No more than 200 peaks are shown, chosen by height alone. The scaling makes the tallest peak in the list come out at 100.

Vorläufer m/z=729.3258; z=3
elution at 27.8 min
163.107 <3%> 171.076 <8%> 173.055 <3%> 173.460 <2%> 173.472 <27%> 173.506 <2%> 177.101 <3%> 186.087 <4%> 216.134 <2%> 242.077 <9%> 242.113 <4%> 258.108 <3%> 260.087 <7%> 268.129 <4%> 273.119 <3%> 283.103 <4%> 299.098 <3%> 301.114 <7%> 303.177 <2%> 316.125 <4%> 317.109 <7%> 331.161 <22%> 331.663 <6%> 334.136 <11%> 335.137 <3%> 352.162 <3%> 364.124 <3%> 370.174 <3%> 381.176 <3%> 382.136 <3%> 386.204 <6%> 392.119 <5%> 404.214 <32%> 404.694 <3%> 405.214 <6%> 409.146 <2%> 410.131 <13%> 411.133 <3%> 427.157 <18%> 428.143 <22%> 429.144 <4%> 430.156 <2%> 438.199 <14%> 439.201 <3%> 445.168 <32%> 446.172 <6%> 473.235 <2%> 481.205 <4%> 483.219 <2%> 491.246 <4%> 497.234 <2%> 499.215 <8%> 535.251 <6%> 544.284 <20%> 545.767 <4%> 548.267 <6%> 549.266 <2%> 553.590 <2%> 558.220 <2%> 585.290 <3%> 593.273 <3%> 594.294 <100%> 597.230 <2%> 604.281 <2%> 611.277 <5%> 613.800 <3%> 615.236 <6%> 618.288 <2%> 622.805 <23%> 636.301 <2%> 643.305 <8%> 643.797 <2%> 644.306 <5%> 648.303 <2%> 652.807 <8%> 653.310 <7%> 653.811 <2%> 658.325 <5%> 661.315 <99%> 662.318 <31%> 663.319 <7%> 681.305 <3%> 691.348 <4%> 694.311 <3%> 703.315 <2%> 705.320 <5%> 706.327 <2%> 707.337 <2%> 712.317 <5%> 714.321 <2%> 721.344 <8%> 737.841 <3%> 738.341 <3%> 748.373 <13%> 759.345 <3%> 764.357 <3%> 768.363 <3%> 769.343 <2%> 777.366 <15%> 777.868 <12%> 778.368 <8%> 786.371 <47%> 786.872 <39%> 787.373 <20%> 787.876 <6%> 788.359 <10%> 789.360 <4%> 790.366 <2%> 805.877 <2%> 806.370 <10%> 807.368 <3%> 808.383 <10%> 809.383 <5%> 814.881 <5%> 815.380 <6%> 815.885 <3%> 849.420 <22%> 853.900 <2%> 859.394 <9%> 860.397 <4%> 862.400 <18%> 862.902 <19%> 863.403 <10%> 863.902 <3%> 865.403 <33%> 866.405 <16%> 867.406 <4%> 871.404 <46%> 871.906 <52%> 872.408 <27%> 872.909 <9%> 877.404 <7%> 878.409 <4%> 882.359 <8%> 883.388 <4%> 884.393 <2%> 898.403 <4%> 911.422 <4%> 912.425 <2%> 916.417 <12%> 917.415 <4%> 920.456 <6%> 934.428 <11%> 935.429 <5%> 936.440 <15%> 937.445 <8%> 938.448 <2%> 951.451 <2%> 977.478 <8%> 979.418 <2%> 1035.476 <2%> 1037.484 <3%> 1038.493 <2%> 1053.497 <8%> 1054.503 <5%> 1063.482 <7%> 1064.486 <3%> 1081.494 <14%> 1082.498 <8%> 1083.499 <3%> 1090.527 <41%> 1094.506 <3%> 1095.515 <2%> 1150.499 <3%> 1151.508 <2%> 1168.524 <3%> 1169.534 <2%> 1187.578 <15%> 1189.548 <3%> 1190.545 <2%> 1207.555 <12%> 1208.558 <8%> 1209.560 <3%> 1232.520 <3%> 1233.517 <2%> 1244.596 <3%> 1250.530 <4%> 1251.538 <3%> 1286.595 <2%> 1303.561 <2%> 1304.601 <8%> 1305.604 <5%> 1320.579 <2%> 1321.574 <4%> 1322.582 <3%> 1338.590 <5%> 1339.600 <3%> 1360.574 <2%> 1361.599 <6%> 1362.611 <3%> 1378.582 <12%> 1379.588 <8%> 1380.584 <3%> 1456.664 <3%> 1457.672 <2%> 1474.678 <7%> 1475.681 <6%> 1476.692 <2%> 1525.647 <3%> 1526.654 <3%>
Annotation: no ion series assigned
Putative peptide: none found
Neutral mass: 2184.956 Da

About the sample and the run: Sampled organism(s): Sus scrofa. Sample details: material: small intestinal submucosa; treatment: decellularized (commercial). Peptides were generated by digestion with trypsin. Recorded on Orbitrap Fusion.